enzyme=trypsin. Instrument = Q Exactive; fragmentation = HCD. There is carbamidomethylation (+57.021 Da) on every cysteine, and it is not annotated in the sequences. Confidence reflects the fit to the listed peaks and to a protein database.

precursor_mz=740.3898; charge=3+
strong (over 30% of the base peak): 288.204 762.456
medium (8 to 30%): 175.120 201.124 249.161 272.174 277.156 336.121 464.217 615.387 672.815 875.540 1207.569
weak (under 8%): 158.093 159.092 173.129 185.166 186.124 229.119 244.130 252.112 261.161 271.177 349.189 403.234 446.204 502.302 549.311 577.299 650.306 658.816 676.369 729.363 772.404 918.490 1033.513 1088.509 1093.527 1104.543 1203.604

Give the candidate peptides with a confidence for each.
- KGYDIVSGGTDNHLFLVDLR, near certain

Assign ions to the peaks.
158.093 → y1-NH3
175.120 → y1
186.124 → b2
201.124 → internal-DI-CO
229.119 → internal-DI
244.130 → internal-VSG
252.112 → internal-NH
261.161 → internal-LF
271.177 → y2-NH3
288.204 → y2
336.121 → internal-GYD
349.189 → b3
403.234 → y3
446.204 → b4-H2O
464.217 → b4
502.302 → y4
577.299 → b5
615.387 → y5
672.815 → b13++
676.369 → b6
729.363 → b14++
762.456 → y6
772.404 → y14++
875.540 → y7
1093.527 → b11
1207.569 → b12

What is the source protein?
Serine hydroxymethyltransferase (glyA, A0A2C9CE24, Kuenenia stuttgartiensis), residues 299 to 318.

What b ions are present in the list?
b2, b3, b4, b5, b6, b11, b12, b13 and b14.

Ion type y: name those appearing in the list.
y1, y2, y3, y4, y5, y6, y7 and y14.

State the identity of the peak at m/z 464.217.
mz=464.217; ion=b4; description=the first 4 residues (KGYD), charge 1+